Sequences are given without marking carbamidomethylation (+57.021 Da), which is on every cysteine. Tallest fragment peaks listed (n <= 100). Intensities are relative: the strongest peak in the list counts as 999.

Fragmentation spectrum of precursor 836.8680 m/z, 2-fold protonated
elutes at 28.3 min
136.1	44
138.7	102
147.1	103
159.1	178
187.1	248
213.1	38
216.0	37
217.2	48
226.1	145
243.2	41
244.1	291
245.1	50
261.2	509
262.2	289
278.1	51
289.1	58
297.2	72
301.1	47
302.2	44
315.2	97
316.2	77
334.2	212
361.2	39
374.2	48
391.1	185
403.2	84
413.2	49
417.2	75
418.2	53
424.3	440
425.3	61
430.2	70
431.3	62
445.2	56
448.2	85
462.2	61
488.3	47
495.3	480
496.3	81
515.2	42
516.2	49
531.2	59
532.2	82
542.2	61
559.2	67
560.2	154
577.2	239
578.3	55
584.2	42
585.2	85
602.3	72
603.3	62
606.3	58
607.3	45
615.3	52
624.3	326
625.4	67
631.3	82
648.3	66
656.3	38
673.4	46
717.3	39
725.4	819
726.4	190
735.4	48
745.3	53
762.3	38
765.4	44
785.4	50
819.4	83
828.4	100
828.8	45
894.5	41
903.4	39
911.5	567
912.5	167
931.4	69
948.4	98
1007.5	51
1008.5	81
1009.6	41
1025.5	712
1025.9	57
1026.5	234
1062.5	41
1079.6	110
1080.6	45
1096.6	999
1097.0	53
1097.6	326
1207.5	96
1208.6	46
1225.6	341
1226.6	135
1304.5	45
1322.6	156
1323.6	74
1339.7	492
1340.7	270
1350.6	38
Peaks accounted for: 147.1 y1 +K; 261.2 y2 +N; 424.3 y3 +Y; 495.3 y4 +A; 624.3 y5 +E; 725.4 y6 +T; 911.5 y7 +W; 1025.5 y8 +N; 1096.6 y9 +A; 1225.6 y10 +E; 1339.7 y11 +N; 187.1 b2 +DA; 334.2 b3 +F; 448.2 b4 +N; 577.2 b5 +E; 648.3 b6 +A; 762.3 b7 +N; 948.4 b8 +W; 243.2 y2-H2O; 244.1 y2-NH3; 606.3 y5-H2O; 894.5 y7-NH3; 1007.5 y8-H2O; 1008.5 y8-NH3; 1079.6 y9-NH3; 1207.5 y10-H2O; 1322.6 y11-NH3; 430.2 b4-H2O; 559.2 b5-H2O; 560.2 b5-NH3; 631.3 b6-NH3; 745.3 b7-NH3; 931.4 b8-NH3; 136.1 immonium Y; 425.3 y3 13C; 496.3 y4 13C; 578.3 b5 13C; 625.4 y5 13C; 726.4 y6 13C; 912.5 y7 13C; 1009.6 y8-NH3 13C; 1080.6 y9-NH3 13C; 1226.6 y10 13C; 1323.6 y11-NH3 13C; 1340.7 y11 13C
Putative peptide: DAFNEANWTEAYNK [0.99]
PTMs: none
Theoretical neutral mass: 1671.7165 Da
Precursor error: +2.9 ppm
Intensity explained: 70%
Protein match: Uncharacterized protein (Nmar_1758, A9A3V4)
Protein positions: 38-51
Taxon: Nitrosopumilus maritimus
Order not shown by the fragments: D1-A2

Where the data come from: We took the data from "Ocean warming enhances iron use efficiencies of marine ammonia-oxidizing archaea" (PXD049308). In terms of species, the sample is from Nitrosopumilus maritimus SCM1. Mid-exponential cells; proteins extracted by modified bead-beating method, trypsin digested; LC-MS/MS on Dionex nanoLC coupled to Thermo Orbitrap Fusion. Protease used: trypsin. Spectra from Orbitrap Fusion. Fragments were measured at unit resolution, so match them within 0.5 m/z.